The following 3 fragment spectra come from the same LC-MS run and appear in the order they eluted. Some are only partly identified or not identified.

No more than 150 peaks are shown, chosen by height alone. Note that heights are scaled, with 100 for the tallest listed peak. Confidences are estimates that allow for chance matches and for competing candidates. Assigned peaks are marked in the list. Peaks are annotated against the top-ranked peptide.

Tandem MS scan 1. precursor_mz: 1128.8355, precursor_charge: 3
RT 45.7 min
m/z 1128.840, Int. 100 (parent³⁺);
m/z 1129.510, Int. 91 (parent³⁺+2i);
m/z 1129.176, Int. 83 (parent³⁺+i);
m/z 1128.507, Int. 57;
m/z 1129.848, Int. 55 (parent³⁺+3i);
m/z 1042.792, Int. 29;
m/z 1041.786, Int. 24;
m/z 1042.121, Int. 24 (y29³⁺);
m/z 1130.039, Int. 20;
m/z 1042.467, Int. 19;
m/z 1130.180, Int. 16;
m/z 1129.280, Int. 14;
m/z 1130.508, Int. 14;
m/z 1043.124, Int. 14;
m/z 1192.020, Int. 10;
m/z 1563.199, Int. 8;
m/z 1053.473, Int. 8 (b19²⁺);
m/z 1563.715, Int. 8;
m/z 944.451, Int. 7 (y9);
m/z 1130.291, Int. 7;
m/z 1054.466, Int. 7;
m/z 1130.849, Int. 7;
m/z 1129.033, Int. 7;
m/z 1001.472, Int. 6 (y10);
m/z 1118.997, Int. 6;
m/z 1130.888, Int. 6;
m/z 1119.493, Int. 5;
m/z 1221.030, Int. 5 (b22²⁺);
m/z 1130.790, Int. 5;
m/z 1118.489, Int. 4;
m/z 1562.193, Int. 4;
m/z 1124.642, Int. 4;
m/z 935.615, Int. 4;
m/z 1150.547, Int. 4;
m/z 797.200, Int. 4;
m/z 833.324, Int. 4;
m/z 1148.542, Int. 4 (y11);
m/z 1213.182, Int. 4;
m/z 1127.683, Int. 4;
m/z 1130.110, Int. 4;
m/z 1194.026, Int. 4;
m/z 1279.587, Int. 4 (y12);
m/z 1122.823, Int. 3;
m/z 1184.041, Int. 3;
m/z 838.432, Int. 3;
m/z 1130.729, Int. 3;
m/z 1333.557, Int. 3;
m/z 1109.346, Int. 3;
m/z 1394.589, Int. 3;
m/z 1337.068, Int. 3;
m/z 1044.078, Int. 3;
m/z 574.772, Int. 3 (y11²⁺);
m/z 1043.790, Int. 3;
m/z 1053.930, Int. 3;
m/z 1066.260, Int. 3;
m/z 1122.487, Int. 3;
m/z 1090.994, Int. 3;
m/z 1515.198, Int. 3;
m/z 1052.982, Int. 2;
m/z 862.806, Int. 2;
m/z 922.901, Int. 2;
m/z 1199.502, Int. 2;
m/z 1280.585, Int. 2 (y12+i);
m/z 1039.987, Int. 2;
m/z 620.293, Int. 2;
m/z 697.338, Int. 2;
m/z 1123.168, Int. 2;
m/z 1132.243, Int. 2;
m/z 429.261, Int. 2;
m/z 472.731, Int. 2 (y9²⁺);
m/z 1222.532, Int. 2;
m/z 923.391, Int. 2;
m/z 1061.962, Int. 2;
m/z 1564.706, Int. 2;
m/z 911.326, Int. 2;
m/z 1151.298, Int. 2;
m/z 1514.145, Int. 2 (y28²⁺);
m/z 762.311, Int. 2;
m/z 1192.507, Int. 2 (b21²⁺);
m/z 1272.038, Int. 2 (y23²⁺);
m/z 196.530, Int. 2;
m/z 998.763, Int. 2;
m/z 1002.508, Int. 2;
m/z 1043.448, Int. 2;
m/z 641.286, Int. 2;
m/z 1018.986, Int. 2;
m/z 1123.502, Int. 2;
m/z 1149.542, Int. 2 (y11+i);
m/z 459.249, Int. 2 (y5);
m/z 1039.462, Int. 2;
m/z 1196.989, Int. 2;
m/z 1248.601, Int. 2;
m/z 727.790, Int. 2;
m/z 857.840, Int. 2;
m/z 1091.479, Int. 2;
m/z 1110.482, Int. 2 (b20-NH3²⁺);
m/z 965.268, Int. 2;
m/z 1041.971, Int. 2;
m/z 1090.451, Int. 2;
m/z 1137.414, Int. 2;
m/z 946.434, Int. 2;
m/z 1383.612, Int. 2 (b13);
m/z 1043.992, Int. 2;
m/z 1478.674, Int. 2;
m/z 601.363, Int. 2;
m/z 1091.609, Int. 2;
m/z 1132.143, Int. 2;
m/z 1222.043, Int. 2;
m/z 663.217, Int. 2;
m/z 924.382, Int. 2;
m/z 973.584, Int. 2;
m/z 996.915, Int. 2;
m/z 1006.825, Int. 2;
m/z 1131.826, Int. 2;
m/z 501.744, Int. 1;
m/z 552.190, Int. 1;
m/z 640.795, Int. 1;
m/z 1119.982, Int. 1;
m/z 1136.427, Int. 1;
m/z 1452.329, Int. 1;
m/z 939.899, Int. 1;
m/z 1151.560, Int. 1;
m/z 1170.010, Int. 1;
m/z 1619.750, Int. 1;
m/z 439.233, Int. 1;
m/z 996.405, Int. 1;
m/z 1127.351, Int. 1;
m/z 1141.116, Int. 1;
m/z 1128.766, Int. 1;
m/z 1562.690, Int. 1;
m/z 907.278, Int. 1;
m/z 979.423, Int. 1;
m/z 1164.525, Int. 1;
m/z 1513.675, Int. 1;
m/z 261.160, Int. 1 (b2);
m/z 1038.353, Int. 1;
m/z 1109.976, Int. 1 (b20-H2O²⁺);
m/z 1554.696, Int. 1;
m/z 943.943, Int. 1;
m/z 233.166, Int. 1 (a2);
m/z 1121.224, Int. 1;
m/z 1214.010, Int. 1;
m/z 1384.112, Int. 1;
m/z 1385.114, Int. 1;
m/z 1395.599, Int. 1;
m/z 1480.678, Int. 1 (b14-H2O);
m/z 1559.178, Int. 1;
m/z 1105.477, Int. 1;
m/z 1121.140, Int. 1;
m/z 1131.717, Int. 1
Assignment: LFPAGLDQTDMHGDSEYN(+0.98)IMFGPDIC(+57.02)GPGTK (about even); LFPAGLDQ(+0.98)TDMHGDSEYNIMFGPDIC(+57.02)GPGTK (less likely); LFPAGLDQTDMHGDSEYNIMFGPDIC(+57.02)GPGTK via the M+1 peak (less likely)
Neutral mass: 3383.485 Da

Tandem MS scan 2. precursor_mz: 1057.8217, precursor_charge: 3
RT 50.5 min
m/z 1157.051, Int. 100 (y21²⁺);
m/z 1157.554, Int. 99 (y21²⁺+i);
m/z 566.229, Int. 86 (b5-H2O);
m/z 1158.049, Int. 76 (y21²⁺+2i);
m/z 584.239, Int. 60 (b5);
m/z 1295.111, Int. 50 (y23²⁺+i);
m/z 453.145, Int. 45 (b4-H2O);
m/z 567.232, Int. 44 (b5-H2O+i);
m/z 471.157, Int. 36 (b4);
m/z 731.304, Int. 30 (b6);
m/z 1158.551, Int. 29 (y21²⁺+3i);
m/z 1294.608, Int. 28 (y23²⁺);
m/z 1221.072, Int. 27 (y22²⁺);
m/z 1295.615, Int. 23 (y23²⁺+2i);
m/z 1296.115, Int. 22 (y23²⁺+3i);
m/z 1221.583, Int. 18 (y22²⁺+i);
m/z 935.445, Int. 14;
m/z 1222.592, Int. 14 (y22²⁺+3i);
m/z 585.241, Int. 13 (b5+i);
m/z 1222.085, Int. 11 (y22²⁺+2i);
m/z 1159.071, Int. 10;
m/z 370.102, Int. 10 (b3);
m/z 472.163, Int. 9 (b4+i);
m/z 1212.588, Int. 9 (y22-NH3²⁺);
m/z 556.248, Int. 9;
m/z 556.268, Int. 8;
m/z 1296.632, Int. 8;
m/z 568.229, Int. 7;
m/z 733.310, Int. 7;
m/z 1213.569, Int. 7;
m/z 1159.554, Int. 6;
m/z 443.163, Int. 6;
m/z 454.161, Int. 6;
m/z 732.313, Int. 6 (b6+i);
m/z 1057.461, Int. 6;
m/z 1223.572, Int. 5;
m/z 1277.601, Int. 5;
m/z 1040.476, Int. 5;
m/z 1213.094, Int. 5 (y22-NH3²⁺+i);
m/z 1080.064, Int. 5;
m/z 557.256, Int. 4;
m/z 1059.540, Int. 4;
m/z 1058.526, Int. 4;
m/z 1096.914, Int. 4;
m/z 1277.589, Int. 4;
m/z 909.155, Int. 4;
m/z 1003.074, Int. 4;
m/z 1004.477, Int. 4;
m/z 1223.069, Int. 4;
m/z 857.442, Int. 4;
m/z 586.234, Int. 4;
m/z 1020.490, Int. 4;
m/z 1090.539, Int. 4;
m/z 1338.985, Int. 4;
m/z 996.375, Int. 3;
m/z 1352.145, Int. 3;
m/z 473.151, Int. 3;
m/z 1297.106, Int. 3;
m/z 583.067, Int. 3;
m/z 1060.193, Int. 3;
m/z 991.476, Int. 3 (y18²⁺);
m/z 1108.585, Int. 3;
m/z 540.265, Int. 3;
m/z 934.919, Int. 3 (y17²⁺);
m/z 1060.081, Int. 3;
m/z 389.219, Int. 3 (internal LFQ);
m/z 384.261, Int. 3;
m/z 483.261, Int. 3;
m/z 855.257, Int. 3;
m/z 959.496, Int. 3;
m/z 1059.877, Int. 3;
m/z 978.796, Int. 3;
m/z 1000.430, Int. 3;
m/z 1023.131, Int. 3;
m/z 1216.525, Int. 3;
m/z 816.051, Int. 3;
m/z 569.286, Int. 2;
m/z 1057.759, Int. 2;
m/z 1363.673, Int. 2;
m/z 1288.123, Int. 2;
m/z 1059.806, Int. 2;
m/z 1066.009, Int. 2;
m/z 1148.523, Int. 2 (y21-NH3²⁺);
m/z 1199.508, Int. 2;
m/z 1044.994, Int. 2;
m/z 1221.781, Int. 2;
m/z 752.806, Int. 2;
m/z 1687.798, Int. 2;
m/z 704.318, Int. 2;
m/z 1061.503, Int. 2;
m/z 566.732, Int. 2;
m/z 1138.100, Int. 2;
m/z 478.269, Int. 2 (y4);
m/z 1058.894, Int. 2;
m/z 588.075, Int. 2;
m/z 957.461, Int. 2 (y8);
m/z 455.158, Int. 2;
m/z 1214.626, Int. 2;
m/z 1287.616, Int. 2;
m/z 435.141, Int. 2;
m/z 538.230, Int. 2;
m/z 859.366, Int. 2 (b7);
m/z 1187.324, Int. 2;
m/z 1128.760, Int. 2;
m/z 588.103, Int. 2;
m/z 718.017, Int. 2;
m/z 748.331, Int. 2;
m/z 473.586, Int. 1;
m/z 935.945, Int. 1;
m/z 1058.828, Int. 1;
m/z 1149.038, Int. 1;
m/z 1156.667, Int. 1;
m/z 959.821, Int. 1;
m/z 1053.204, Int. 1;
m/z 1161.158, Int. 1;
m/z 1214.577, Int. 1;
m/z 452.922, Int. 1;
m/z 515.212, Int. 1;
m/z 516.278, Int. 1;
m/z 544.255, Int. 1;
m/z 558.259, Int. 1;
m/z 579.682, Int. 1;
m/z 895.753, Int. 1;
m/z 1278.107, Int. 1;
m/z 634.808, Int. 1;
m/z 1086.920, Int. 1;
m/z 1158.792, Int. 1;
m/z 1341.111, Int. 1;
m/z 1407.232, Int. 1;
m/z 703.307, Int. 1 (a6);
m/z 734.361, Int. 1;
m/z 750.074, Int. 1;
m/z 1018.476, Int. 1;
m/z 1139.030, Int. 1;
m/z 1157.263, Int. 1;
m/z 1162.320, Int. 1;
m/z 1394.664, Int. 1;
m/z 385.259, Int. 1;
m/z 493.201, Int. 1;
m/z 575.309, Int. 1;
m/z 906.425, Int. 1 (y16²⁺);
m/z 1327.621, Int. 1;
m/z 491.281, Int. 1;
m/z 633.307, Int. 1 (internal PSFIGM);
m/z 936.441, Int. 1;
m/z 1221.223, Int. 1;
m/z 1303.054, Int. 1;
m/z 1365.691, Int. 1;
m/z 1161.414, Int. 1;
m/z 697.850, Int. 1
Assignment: C(+39.99)PETLFQPSFIGMESAGIHETTYNSIMK (about even)
Neutral mass: 3170.443 Da

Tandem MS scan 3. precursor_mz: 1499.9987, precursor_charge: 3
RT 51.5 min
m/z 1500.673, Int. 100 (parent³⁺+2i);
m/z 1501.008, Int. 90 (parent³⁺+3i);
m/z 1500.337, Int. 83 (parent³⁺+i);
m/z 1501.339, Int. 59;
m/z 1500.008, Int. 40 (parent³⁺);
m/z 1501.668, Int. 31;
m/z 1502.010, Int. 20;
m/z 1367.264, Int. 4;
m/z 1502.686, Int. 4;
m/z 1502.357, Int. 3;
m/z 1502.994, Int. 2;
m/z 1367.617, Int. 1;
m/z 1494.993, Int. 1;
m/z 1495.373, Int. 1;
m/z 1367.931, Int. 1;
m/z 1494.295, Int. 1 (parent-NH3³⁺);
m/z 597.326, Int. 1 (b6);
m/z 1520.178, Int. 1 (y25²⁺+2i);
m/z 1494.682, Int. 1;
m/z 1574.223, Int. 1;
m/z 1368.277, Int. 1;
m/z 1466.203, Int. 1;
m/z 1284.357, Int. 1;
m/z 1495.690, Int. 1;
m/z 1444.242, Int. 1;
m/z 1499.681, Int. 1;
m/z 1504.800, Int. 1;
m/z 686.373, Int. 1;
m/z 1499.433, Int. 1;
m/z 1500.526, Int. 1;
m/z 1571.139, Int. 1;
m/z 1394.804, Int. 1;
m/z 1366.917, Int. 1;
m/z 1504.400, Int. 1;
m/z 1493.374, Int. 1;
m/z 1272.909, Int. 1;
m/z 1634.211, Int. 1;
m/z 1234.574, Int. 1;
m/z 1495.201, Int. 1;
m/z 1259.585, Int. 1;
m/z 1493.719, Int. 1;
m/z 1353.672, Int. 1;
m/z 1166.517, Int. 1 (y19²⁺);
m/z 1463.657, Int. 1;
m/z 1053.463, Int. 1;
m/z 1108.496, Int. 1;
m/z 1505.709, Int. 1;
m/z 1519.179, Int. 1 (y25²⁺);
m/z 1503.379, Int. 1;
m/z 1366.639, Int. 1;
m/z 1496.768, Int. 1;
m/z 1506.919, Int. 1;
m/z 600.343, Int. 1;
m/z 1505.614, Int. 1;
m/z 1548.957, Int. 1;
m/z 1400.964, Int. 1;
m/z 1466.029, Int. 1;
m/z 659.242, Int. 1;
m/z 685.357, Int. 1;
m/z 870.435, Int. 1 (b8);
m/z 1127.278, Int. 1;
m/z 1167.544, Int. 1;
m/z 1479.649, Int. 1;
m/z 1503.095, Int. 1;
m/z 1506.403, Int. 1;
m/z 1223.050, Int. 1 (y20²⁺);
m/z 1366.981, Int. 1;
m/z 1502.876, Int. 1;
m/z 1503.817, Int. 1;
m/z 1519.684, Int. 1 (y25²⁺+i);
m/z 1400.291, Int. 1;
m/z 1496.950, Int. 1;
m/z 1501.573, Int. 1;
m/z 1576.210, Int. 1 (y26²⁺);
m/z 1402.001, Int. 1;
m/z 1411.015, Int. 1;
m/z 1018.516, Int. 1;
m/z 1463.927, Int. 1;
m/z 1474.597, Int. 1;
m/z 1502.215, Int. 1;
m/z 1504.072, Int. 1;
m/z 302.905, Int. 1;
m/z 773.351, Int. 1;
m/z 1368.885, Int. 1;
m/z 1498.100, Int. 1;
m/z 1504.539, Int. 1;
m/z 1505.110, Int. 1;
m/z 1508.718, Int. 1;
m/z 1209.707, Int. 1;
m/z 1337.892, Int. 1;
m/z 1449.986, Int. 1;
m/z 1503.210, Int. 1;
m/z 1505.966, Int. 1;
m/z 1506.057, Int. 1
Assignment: ATEVPVSWESFNNGDC(+57.02)FILDLGNDIYQWC(+57.02)GSN(+0.98)SNRFER (less likely); ATEVPVSWESFNNGDC(+57.02)FILDLGNDIYQWC(+57.02)GSNSN(+0.98)RFER (less likely); ATEVPVSWESFNNGDC(+57.02)FILDLGN(+0.98)DIYQWC(+57.02)GSNSNRFER (less likely); ATEVPVSWESFNNGDC(+57.02)FILDLGNDIYQ(+0.98)WC(+57.02)GSNSNRFER (less likely)
These differ only in where the modification sits.
Neutral mass: 4496.974 Da

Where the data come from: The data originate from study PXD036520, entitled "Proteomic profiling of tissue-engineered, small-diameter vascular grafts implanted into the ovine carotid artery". Organism of origin: Ovis aries. Digestion was done with trypsin. Spectrometer: timsTOF Pro.